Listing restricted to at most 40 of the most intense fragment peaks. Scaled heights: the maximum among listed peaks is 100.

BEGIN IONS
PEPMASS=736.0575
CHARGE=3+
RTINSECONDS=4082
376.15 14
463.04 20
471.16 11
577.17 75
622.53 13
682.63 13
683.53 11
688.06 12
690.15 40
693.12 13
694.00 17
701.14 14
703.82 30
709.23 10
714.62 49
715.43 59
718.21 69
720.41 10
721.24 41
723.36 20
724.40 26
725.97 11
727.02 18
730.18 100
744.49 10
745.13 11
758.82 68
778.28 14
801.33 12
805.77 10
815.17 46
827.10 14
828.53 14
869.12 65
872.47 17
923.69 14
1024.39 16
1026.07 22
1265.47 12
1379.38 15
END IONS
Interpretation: (+229.16)-IQEIEYMENHINSK(+229.16)
Posterior probability: 0.99
Molecular formula: C91[13C]8H158N22[15N]2O30S
Error: +0.1 ppm
Protein match: Macoilin (Maco1, Q7TQE6)
Location: 283-296
Species: Mus musculus
Peak labels: {"y1": 376.15, "y2": 463.04, "y3": 577.17, "y4": 690.15, "y5": 827.10, "y9^2": 682.63, "b2": 471.16, "b8": 1265.47, "b9": 1379.38, "b10^2": 758.82, "b11^2": 815.17, "b12^2": 872.47, "p-H2O^3": 730.18}

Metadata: The biological source of the sample is Mus musculus. Cleaved with trypsin. Fragmentation = CID. Low-resolution MS/MS; allow 0.5 m/z on fragment masses.